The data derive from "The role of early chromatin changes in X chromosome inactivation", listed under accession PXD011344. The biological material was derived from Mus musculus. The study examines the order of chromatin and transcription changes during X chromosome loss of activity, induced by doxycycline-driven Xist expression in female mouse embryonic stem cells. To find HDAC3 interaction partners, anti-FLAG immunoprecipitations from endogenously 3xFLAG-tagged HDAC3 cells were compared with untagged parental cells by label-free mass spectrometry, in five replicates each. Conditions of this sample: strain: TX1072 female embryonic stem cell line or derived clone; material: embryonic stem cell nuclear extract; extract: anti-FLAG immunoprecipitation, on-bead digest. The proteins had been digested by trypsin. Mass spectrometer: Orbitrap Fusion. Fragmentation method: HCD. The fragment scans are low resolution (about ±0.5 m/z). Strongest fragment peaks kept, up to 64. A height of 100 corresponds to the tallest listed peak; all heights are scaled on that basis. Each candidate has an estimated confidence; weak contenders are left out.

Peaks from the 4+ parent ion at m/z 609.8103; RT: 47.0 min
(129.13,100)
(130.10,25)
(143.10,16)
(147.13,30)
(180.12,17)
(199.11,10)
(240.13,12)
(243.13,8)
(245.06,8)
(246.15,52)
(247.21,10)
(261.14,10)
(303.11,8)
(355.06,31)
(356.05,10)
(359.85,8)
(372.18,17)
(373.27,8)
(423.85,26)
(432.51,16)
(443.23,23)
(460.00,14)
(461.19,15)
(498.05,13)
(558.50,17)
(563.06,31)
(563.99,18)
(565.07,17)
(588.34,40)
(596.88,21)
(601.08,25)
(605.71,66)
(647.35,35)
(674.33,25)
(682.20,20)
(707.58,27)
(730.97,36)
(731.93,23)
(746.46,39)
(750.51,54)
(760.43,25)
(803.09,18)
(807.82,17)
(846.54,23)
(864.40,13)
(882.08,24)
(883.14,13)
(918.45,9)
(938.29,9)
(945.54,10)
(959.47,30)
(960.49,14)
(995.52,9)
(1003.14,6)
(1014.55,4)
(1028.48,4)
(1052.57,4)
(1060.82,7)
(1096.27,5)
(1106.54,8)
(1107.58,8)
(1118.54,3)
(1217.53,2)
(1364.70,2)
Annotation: y1 147.13; y2 246.15; y7 864.40; y9 1106.54; y12^2 746.46; y12^3 498.05; y13^2 803.09; y14^2 846.54; y15^2 882.08; y15^3 588.34; y16^2 938.29; y17^2 1003.14; y18^2 1060.82; y18^3 707.58; y19^3 750.51; b6 674.33; b9 945.54; b19^2 1096.27; b19^3 730.97; y1-18 129.13; y4-17 461.19; y10-17 1217.53; y11^2 or b18-18^3 682.20; prec-18^4 605.71
Peptide: STKDELASLKEQLEEKECEVK
Assignment confidence: 99%
PTMs: none
Calculated monoisotopic mass: 2435.2101 Da
Precursor error: +0.8 ppm
Explained intensity: 51%
Cleavages seen: 12 of 20
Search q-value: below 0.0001
Source protein: Liprin-beta-1 (Ppfibp1, Q8C8U0)
Location: 230-250
Measured neutral mass: 2435.212 Da
Stretches of unproven order: S1-T2, K10-Q12, L13-E14, E15-E19